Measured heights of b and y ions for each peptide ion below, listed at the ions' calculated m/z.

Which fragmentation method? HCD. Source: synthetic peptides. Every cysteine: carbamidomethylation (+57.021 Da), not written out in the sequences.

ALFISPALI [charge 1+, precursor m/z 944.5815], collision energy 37
132.102	3	y1
185.128	100	b2
245.186	47	y2
316.223	5	y3
332.197	89	b3
413.276	36	y4
445.281	4	b4
500.308	7	y5
532.313	4	b5
629.366	2	b6
700.403	2	b7

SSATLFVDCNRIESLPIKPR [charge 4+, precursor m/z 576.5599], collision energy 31
175.071	27	b2
175.119	8	y1
204.139	3	y5^3+
246.108	5	b3
272.172	7	y2
305.705	53	y5^2+
347.156	14	b4
400.267	11	y3
405.763	4	y7^2+
460.240	3	b5
494.945	4	y12^3+
513.351	10	y4
533.287	12	y13^3+
566.310	23	y14^3+
610.404	78	y5
615.333	48	y15^3+
653.028	13	y16^3+
661.899	6	y11^2+
686.710	6	y17^3+
710.389	4	y18^3+
723.488	3	y6
741.914	30	y12^2+
799.428	100	y13^2+
810.520	9	y7
821.404	2	b8
848.962	75	y14^2+
922.496	73	y15^2+
939.562	5	y8
979.038	9	y16^2+

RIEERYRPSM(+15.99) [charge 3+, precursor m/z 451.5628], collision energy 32
166.053	20	y1
253.085	7	y2
270.192	18	b2
342.693	23	b5^2+
350.138	10	y3
399.235	100	b3
413.205	16	y6^2+
424.225	19	b6^2+
477.727	43	y7^2+
502.275	8	b7^2+
506.239	4	y4
528.278	18	b4
550.802	7	b8^2+
594.318	26	b9^2+
598.790	7	y9^2+
669.302	7	y5
847.442	2	b6

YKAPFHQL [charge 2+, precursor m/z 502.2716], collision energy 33
132.102	15	y1
260.160	17	y2
292.166	48	b2
321.174	7	y5^2+
363.203	41	b3
372.695	3	b6^2+
397.219	74	y3
420.740	12	y7^2+
436.724	4	b7^2+
544.288	14	y4
641.341	78	y5
712.378	100	y6
744.383	12	b6
840.473	11	y7

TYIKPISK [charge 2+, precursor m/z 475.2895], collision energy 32
147.113	14	y1
234.145	26	y2
265.118	49	b2
343.234	6	y6^2+
347.229	4	y3
378.202	6	b3
424.766	21	y7^2+
444.282	100	y4
572.377	44	y5
603.350	2	b5
685.461	72	y6
716.434	4	b6
803.466	3	b7
848.524	10	y7

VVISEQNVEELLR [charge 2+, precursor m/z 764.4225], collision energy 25
175.119	16	y1
199.144	100	b2
288.203	13	y2
312.228	26	b3
399.260	10	b4
401.287	10	y3
500.775	3	y8^2+
528.303	6	b5
530.330	15	y4
565.296	5	y9^2+
608.812	11	y10^2+
656.361	15	b6
659.372	42	y5
665.354	82	y11^2+
714.888	5	y12^2+
758.441	18	y6
770.404	6	b7
869.473	6	b8
872.484	35	y7
998.515	2	b9
1000.542	41	y8
1127.558	3	b10
1129.585	27	y9
1216.617	94	y10
1240.642	2	b11
1329.701	43	y11
1353.726	1	b12

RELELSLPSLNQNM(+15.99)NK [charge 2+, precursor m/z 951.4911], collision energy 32
147.113	5	y1
261.156	17	y2
399.235	3	b3
408.191	5	y3
522.234	10	y4
528.278	19	b4
641.362	10	b5
728.394	29	b6
764.336	3	y6
841.478	100	b7
1025.563	15	b9
1061.504	27	y9
1138.647	20	b10
1252.690	25	b11
1380.748	14	b12
1494.791	14	b13

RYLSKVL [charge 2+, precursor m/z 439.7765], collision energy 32
132.102	13	y1
231.170	12	y2
320.172	3	b2
324.695	3	b5^2+
374.229	48	b6^2+
433.256	12	b3
520.288	38	b4
648.383	100	b5
747.451	7	b6